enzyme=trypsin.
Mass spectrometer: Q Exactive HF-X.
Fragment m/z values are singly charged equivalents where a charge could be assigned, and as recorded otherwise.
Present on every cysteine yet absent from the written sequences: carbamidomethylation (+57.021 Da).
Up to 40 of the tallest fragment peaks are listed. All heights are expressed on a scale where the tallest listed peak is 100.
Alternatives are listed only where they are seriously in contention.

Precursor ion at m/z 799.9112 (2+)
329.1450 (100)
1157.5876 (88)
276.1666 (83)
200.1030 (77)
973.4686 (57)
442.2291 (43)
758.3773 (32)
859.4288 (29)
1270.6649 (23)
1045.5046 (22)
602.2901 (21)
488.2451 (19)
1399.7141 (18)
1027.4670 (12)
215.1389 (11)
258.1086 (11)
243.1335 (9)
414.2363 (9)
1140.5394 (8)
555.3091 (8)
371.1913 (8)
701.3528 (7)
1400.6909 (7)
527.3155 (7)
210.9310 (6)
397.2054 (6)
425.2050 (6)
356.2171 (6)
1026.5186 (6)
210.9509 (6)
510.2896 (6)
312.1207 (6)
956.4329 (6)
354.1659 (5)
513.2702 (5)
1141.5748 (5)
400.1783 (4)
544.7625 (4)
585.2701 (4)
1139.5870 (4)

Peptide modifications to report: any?
No modifications to list.

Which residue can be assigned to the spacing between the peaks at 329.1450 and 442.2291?
Observed 113.0841, residue mass 113.0841, matched to leucine or isoleucine (L/I).

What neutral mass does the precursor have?
Subtract 1.00728 from the m/z and multiply the result by 2: 1597.808 Da.

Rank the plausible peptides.
AQEIIANTGVNPDTR (confident)

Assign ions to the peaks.
329.1450 b3 | 1157.5876 y11 | 276.1666 y2 | 200.1030 b2 | 973.4686 y9 | 442.2291 b4 | 758.3773 y7 | 859.4288 y8 | 1270.6649 y12 | 602.2901 y5 | 488.2451 y4 | 1399.7141 y13 | 215.1389 int EI-CO | 258.1086 int QE | 243.1335 int EI | 414.2363 a4 | 555.3091 b5 | 371.1913 int QEI | 701.3528 y6 | 527.3155 a5 | 425.2050 b4-NH3 | 356.2171 int EII | 312.1207 b3-NH3 | 956.4329 y9-NH3 | 1139.5870 y11-H2O

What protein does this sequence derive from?
Small ribosomal subunit protein uS13 (rpsM, B1XJI6, Picosynechococcus sp.), residues 30 to 44.

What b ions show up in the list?
b2, b3, b4 and b5.